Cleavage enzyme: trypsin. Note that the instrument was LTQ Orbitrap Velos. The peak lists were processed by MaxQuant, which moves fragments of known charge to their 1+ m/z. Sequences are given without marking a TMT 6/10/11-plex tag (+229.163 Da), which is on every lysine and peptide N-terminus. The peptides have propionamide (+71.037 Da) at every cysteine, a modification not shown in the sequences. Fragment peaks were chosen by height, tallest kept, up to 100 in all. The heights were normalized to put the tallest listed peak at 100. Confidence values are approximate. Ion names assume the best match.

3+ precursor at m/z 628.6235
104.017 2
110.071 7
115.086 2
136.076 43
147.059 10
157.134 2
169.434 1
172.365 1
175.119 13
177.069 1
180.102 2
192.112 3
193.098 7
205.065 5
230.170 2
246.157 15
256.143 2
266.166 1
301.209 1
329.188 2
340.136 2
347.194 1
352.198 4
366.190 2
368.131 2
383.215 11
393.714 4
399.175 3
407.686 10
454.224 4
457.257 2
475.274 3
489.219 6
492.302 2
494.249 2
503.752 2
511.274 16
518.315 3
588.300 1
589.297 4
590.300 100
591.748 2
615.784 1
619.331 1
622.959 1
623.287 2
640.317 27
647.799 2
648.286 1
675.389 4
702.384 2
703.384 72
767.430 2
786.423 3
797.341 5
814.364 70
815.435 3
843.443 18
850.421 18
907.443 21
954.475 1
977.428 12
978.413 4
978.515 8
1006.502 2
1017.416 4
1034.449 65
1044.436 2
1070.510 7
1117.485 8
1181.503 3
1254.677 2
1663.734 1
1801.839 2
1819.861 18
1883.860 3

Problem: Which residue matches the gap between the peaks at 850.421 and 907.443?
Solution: Between the peaks lies a gap of 57.022, matching glycine (G), for which the residue mass is 57.021.

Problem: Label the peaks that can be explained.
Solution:
175.119 → y(1) +R
246.157 → y(2) +A
383.215 → y(3) +H
192.112 → y(3)(2+)
511.274 → y(4) +Q
256.143 → y(4)(2+)
640.317 → y(5) +E
814.364 → y(6) +C
407.686 → y(6)(2+)
977.428 → y(7) +Y
489.219 → y(7)(2+)
1034.449 → y(8) +G
301.209 → b(1) +A
475.274 → b(3) +SS
590.300 → b(4) +D
703.384 → b(5) +L
850.421 → b(6) +M[+15.9949]
907.443 → b(7) +G
1070.510 → b(8) +Y
366.190 → y(3)-NH3
494.249 → y(4)-NH3
623.287 → y(5)-NH3
797.341 → y(6)-NH3
399.175 → y(6)-NH3(2+)
1017.416 → y(8)-NH3
1117.485 → y(9)-CH4SO
457.257 → b(3)-H2O
786.423 → b(6)-CH4SO
843.443 → b(7)-CH4SO
1006.502 → b(8)-CH4SO
675.389 → a(5)
1883.860 → precursor
177.069 → internal M[+15.9949]G-CO
205.065 → internal M[+15.9949]G
368.131 → internal M[+15.9949]GY
110.071 → imm(H)
136.076 → imm(Y)
230.170 → tag ion

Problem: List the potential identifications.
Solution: ASSDLM[+15.9949]GYCEQHAR, probability 0.99